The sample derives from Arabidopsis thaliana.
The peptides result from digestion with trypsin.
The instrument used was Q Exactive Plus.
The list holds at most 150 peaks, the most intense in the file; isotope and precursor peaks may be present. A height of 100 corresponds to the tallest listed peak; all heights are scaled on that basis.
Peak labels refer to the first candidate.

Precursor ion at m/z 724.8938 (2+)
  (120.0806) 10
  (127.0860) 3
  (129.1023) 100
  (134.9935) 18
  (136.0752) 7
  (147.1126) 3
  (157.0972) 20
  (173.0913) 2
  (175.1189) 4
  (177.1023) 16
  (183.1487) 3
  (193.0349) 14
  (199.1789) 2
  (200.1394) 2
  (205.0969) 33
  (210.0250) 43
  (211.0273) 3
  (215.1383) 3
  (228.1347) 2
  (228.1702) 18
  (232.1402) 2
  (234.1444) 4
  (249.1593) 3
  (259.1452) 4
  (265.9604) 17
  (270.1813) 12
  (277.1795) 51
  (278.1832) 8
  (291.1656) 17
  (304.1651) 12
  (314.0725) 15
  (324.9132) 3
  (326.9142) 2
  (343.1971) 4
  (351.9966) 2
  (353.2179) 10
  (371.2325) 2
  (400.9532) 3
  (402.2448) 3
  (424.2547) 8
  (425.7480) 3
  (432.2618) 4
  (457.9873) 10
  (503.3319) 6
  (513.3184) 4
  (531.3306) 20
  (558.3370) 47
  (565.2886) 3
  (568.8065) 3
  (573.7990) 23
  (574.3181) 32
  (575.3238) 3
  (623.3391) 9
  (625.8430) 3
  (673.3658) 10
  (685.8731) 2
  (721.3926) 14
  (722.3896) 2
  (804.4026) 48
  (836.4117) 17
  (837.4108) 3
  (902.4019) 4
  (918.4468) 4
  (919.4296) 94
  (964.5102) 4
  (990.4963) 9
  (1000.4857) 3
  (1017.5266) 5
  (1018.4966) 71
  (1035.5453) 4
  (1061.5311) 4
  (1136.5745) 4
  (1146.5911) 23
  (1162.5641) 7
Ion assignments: 175.1189 -> y1; 232.1402 -> y2; 402.2448 -> y4; 558.3370 -> y6; 673.3658 -> y7; 804.4026 -> y8; 918.4468 -> y9; 1017.5266 -> y10; 205.0969 -> b2; 304.1651 -> b3; 432.2618 -> b4; 531.3306 -> b5; 1000.4857 -> y10-NH3; 513.3184 -> b5-H2O; 177.1023 -> a2; 503.3319 -> a5; 228.1347 -> internal-GIG; 270.1813 -> internal-VGI; 120.0806 -> immonium F
ID: GFVKVNMDGVGIGR (prob. 90%)
Modified residues: none
Chemical formula: C63H105N19O18S
Theoretical neutral mass: 1447.7606 Da
Explained intensity: 25%
Bond coverage: 10 of 13
Cleavage: one end was not made by the enzyme